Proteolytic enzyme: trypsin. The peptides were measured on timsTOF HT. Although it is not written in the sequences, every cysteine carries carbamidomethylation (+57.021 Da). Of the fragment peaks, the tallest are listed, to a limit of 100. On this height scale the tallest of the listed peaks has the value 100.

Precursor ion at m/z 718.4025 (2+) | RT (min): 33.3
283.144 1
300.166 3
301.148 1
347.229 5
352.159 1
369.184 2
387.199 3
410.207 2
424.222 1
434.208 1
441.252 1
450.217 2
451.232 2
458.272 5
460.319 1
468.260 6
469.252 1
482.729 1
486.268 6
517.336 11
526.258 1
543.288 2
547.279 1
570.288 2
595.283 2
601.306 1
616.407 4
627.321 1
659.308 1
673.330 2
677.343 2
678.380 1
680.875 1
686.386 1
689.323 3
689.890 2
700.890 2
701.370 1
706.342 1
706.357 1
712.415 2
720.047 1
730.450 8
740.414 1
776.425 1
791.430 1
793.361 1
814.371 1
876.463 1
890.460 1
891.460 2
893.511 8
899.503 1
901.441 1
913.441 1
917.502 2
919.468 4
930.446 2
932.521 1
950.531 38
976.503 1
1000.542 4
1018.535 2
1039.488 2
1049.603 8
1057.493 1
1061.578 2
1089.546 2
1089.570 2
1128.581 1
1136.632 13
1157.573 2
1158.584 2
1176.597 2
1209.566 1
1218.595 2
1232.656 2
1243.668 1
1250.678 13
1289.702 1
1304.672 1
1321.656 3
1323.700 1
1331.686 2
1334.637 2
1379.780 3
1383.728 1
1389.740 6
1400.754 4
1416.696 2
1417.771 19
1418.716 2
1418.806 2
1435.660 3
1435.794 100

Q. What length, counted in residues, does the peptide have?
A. It contains 14 residues.

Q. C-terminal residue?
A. Lysine (K)

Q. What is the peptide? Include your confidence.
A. GKNSVGYNVGLSLK
Certainty: confident, 99%

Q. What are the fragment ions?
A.
283.14  b(3)-NH3
300.17  b(3)
347.23  y(3)
369.18  b(4)-H2O
387.20  b(4)
434.21  VGYN internal
451.23  b(9)-H2O^2
458.27  a(5)
460.32  y(4)
468.26  b(5)-H2O
486.27  b(5)
517.34  y(5)
526.26  b(6)-NH3
543.29  b(6)
616.41  y(6)
689.32  b(7)-NH3
689.89  y(13)^2
706.36  b(7)
730.45  y(7)
893.51  y(8)
919.47  b(9)
932.52  y(9)-H2O
950.53  y(9)
1049.60  y(10)
1061.58  a(11)
1089.57  b(11)
1136.63  y(11)
1158.58  b(12)-H2O
1176.60  b(12)
1232.66  y(12)-H2O
1250.68  y(12)
1289.70  b(13)
1435.79  parent

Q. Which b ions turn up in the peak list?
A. b3, b4, b5, b6, b7, b9, b11, b12 and b13.